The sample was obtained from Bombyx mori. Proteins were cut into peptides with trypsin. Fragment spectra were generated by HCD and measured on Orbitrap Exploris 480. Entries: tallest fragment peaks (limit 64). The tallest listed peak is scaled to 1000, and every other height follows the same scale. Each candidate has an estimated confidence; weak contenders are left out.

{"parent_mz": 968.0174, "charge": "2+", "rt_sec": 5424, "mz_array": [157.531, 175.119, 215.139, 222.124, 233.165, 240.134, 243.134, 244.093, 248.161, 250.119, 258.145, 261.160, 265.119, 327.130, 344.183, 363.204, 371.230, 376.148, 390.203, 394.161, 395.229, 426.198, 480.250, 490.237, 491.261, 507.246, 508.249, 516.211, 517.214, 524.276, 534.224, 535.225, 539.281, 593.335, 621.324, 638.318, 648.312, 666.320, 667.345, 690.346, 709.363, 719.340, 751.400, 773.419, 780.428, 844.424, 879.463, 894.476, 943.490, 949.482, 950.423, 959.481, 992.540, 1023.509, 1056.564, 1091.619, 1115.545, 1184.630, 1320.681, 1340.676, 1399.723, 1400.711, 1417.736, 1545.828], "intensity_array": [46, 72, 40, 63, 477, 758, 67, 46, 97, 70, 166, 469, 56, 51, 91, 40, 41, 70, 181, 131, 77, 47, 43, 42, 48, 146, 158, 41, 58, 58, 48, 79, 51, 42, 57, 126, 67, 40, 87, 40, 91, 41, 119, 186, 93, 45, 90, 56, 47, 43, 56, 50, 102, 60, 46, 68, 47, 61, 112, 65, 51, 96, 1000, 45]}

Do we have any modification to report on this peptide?
No reportable modification.

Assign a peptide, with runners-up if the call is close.
FLEKPGGDVLQINEFTK
Certainty: secure, 99%
Next best: none close

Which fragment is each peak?
int LE-28 at 215.139, a2 at 233.165, int EK-18 at 240.134, int LE at 243.134, int NE at 244.093, y2 at 248.161, int EK at 258.145, b2 at 261.160, int PGGD at 327.130, int LEK at 371.230, b3 at 390.203, y3 at 395.229, int PGGDV at 426.198, y4-17 at 507.246, y4 at 524.276, int PGGDVL at 539.281, y5 at 638.318, y13^2 at 709.363, y6 at 751.400, y14^2 at 773.419, b8 at 844.424, y7 at 879.463, y16^2 at 894.476, b9 at 943.490, y8 at 992.540, b10 at 1056.564, y9 at 1091.619, b11 at 1184.630, y12 at 1320.681, y13-18 at 1399.723, y13-17 at 1400.711, y13 at 1417.736, y14 at 1545.828

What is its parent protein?
Lipase (A0A8R2R965), residues 33 to 49.